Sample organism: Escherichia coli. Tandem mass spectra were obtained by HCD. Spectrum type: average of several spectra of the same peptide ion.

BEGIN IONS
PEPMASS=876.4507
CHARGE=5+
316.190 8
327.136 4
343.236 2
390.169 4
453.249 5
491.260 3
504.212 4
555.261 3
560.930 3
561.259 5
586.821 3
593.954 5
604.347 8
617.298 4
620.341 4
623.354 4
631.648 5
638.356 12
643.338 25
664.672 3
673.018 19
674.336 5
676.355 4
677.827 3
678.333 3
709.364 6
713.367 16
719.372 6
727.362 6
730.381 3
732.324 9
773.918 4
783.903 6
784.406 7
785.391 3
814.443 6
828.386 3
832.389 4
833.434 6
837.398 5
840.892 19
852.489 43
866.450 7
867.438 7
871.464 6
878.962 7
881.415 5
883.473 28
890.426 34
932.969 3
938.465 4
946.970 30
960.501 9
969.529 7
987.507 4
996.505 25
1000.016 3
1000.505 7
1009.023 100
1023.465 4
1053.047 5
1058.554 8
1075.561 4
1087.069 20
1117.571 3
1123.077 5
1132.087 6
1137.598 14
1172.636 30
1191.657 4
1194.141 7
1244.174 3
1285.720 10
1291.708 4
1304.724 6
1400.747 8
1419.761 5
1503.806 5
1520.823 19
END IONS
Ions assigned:
327.136: b2
390.169: int. PYE
491.260: y5
504.212: int. PYEN
560.930: b15^3
561.259: b15^3 M+1
586.821: y11^2
593.954: b16^3
604.347: y6
617.298: int. PYENL
631.648: b17^3
664.672: b18^3
673.018: y18^3
674.336: b5
719.372: y7
732.324: int. PYENLD
814.443: y15^2
837.398: b6
840.892: b15^2
878.962: y16^2
881.415: b16-H2O^2
890.426: b16^2
946.970: b17^2
960.501: y17^2
987.507: b18-H2O^2
996.505: b18^2
1000.016: y18-H2O^2
1000.505: y18-NH3^2
1009.023: y18^2
1023.465: b8
1053.047: b19^2
1058.554: y19^2
1087.069: y20^2
1123.077: b21-H2O^2
1132.087: b21^2
1137.598: y21^2
1172.636: y11
1194.141: y22^2
1285.720: y12
1291.708: y24-NH3^2
1400.747: y13
Hits:
- YYPHLYGEKEGGGTQVLVLTGVPYENLDLPKLDDLSTGAR - 99%
Modifications: none
Chemical formula: C198H305N49O63
Calculated monoisotopic mass: 4377.2169 Da
Cleavages seen: 21 of 39
From protein: Hydrogenase-2 operon protein HybA (hybA, P0AAJ8)
Residues: 246-285
Residues the ladder does not order: P3-L5, G7-E8, K9-Q15, N26-L27, P30-D33, S36-R40